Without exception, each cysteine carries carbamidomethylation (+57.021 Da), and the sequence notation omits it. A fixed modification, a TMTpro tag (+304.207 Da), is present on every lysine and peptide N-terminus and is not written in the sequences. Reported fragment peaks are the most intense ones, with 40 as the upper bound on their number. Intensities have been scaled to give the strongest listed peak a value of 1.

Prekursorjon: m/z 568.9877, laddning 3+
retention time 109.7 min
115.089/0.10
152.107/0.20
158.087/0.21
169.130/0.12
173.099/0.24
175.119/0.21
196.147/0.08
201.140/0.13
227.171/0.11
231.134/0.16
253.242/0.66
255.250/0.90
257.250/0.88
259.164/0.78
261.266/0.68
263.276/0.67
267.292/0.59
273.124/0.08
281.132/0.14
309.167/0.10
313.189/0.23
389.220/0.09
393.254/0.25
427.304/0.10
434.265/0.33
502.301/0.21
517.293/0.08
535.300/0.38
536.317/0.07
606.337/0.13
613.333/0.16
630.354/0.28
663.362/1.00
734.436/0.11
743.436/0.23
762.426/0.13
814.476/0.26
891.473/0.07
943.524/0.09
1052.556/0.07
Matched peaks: 175.119 (y1); 273.124 (y2-NH3); 313.189 (internal AIQ); 389.220 (y3); 434.265 (b1); 502.301 (y4); 517.293 (b2-H2O); 535.300 (b2); 606.337 (b3); 613.333 (y5-NH3); 630.354 (y5); 663.362 (b4); 734.436 (a5); 743.436 (y6); 762.426 (b5); 814.476 (y7); 891.473 (b6); 943.524 (y8)
Peptide call: ETAGVEAIQLVDR - 99%
PTMs: only the fixed ones
Monoisotopic mass: 1703.9379 Da
Precursor mass error: +2.0 ppm
Cleavages seen: 11 of 12
Neutral mass: 1703.941 Da
Order not shown by the fragments: V11-D12

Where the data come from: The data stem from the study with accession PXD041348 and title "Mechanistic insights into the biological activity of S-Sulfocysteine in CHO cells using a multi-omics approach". The analysed material came from Cricetulus griseus. Sample conditions: run type: fraction series; strain: CHO-K1 GS; material: cells; extract: tryptic peptides, high pH reversed-phase fraction; fraction: fraction 1. The proteins had been digested by trypsin. Instrument of acquisition: timsTOF Pro.